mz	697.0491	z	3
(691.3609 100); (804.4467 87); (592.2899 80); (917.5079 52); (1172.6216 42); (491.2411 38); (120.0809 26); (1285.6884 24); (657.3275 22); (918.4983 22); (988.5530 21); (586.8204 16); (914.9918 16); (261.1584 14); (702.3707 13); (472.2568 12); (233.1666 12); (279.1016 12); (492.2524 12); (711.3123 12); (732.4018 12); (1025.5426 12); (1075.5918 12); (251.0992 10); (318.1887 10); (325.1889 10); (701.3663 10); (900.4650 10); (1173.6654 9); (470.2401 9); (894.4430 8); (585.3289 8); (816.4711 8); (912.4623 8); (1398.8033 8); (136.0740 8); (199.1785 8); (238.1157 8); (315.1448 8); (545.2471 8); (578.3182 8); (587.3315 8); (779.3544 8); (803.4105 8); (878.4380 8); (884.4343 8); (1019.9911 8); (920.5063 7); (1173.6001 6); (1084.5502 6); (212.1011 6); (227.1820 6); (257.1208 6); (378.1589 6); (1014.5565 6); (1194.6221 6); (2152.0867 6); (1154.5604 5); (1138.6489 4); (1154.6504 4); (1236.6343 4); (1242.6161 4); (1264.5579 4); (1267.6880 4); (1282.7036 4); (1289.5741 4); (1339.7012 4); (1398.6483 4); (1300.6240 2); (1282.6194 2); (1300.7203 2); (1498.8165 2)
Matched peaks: 491.24 (y5), 592.29 (y6 +T), 691.36 (y7 +V), 804.45 (y8 +L), 988.55 (y10 +AI), 1075.59 (y11 +S), 586.82 (y12 2+ +P), 1300.72 (y13 +Q), 914.99 (y18 2+), 261.16 (b2 +LF), 472.26 (b4 +PN), 585.33 (b5 +L), 732.40 (b6 +F), 1014.56 (b9 +GQP), 1172.62 (b11 +SA), 1285.69 (b12 +I), 1398.80 (b13 +L), 1154.65 (y12-H2O), 578.32 (y12-NH3 2+), 1282.70 (y13-H2O), 1339.70 (y14-H2O), 900.47 (b8-NH3), 1084.55 (b10-NH3), 1267.69 (b12-H2O), 233.17 (a2), 212.10 (PN internal), 120.08 (immonium F)
Peptide: LFPNLFGQPSAILVTGSEAK, very strong
Mods: none
Monoisotopic mass: 2088.1255 Da
Matched intensity: 59%
Bond coverage: 13 of 19
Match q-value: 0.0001
Neutral mass: 2088.125 Da
Residues whose order the peaks leave open: L1-F2, P3-N4, G16-K20

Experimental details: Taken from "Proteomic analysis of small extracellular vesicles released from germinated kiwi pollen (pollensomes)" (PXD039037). Organism: Actinidia chinensis. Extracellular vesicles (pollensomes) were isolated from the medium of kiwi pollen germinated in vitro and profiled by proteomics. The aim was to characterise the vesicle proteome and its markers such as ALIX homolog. Conditions of this sample: material: extracellular vesicles from pollen; treatment: germinated pollen; medium: germination medium (10% sucrose, boric acid, calcium nitrate). The protease used was trypsin. MS instrument: TripleTOF 6600.